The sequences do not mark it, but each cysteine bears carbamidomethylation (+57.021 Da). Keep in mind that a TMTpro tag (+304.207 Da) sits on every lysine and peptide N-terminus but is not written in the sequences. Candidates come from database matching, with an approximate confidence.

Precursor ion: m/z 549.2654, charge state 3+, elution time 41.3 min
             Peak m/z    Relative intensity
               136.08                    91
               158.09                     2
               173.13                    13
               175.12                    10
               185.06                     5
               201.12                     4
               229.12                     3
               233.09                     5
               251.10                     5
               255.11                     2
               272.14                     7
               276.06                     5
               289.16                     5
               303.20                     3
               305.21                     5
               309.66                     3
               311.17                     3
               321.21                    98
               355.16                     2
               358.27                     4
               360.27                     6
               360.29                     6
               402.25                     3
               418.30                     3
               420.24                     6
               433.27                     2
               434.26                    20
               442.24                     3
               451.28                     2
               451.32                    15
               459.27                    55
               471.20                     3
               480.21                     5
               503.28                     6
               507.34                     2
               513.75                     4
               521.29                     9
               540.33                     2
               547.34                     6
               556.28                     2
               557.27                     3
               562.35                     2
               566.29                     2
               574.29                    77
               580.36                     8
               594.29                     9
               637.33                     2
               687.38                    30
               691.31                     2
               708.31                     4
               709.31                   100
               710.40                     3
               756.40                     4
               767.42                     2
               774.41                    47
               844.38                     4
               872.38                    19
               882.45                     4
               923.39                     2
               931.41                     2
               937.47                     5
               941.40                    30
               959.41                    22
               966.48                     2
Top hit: ECDYSIDGINR
Match probability: 99%
Runners-up: none close
Modified residues: only the fixed ones
Formula: C62[13C]7H109N17[15N]2O25S
Theoretical neutral mass: 1644.7738 Da
Error: +0.3 ppm
Share of listed intensity explained: 73%
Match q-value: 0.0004
Organism: Mus musculus
Labelled peaks: 136.08 -> immonium Y, 158.09 -> y1-NH3, 173.13 -> SI-CO internal, 175.12 -> y1, 201.12 -> SI internal, 229.12 -> ID internal, 233.09 -> YS-H2O internal, 251.10 -> YS internal, 272.14 -> y2-NH3, 276.06 -> CD internal, 289.16 -> y2, 305.21 -> tag ion, 402.25 -> y3, 434.26 -> b1, 442.24 -> y4-NH3, 459.27 -> y4, 556.28 -> y5-H2O, 557.27 -> y5-NH3, 566.29 -> a2, 574.29 -> y5, 594.29 -> b2, 687.38 -> y6, 691.31 -> b3-H2O, 709.31 -> b3, 756.40 -> y7-H2O, 774.41 -> y7, 844.38 -> a4, 872.38 -> b4, 931.41 -> a5, 937.47 -> y8, 941.40 -> b5-H2O, 959.41 -> b5

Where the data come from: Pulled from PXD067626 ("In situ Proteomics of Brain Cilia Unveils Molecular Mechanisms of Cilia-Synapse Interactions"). The sample comes from Mus musculus. Conditions of this sample: extract: streptavidin-enriched biotinylated proteins; fraction: fraction 2. enzyme=trypsin. Fragmentation mode: HCD.